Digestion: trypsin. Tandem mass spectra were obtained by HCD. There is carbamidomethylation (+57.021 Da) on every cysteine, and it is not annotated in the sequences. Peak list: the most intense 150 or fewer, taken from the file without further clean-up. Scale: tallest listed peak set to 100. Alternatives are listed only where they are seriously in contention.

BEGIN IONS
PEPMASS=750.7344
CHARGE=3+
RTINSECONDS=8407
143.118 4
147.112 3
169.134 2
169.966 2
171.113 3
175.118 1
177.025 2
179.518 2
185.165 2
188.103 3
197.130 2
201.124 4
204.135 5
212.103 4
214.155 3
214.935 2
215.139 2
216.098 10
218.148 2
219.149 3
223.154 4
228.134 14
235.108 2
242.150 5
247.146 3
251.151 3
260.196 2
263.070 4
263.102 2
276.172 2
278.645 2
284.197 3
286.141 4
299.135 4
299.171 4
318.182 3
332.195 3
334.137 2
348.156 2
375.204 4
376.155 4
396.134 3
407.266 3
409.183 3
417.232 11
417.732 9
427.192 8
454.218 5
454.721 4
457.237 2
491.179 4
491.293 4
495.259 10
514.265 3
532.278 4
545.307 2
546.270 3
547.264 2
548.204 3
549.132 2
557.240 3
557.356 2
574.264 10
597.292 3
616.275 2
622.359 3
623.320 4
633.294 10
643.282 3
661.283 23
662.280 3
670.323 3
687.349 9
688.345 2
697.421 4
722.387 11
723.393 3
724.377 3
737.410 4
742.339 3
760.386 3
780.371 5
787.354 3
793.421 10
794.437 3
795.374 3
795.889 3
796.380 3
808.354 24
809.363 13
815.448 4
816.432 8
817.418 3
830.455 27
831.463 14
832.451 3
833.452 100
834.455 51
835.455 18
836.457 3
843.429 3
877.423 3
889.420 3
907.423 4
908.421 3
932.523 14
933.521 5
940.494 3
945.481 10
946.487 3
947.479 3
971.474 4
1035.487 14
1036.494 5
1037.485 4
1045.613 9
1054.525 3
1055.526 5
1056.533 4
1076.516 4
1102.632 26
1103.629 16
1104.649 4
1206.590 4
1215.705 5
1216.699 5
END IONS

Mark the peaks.
mz,ion
147.112,y1
260.196,y2
407.266,y3
204.135,y3++
622.359,y5
833.452,y7
417.232,y7++
932.523,y8
1045.613,y9
1102.632,y10
1215.705,y11
263.070,b2
376.155,b3
491.179,b4
548.204,b5
661.283,b6
808.354,b7
907.423,b8
1035.487,b9
815.448,y7-H2O
816.432,y7-NH3
597.292,b6-CH4SO
643.282,b6-H2O
843.429,b8-CH4SO
889.420,b8-H2O
348.156,a3
633.294,a6
143.118,int GI-CO
169.134,int VP-CO
171.113,int GI
188.103,int SQ-CO
197.130,int VP
212.103,int PN
214.155,int QI-CO
216.098,int SQ
219.149,int FV-CO
228.134,int VQ
242.150,int QI
247.146,int FV
284.197,int IGL
286.141,int LDG
299.135,int PNS
299.171,int QIG
318.182,int GIF
375.204,int FVQ
427.192,int PNSQ
574.264,int PNSQF
687.349,int PNSQFL
417.732,y7++ 13C
809.363,b7 13C
834.455,y7 13C
835.455,y7 13C2
836.457,y7 13C3
908.421,b8 13C
933.521,y8 13C
1036.494,b9 13C
1103.629,y10 13C
1216.699,y11 13C

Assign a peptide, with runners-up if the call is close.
{"M[+15.9949]DLDGIFVQIGLVPNSQFLK": "99%"}

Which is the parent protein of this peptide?
Alkyl hydroperoxide reductase subunit F (B9G79_06680, A0A1Z3N739, Bdellovibrio bacteriovorus), residues 442 to 461.